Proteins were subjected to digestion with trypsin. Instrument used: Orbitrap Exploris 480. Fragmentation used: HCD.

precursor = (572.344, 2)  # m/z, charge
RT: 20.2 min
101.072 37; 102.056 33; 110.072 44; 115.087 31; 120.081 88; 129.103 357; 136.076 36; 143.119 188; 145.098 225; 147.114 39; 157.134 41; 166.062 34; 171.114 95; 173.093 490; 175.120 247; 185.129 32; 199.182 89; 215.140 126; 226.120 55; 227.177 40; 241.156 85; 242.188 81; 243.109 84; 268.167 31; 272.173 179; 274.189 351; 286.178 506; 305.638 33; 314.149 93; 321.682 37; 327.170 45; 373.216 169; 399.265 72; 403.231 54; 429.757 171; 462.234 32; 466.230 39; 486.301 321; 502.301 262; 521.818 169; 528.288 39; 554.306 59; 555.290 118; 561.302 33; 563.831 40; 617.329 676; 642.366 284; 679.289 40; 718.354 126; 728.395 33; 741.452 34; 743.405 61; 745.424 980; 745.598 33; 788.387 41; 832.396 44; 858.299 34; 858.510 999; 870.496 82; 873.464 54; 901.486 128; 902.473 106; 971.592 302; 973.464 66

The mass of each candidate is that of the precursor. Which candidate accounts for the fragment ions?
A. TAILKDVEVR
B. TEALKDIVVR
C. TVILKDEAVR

The answer is A.

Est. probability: 99%
Peak labels: 858.510 -> y7, 745.424 -> y6, 617.329 -> y5, 286.178 -> b3, 173.093 -> b2, 274.189 -> y2, 486.301 -> y8^2+, 971.592 -> y8, 502.301 -> y4, 175.120 -> y1, 145.098 -> a2, 429.757 -> y7^2+, 373.216 -> y6^2+, 521.818 -> y9^2+, 199.182 -> int IL-CO, 870.496 -> b8, 242.188 -> int LK, 399.265 -> b4, 403.231 -> y3, 157.134 -> int AI-CO, 563.831 -> precursor-NH3^2+, 227.177 -> int IL, 741.452 -> b7, 728.395 -> y6-NH3, 102.056 -> immonium E, 185.129 -> int AI, 268.167 -> b3-H2O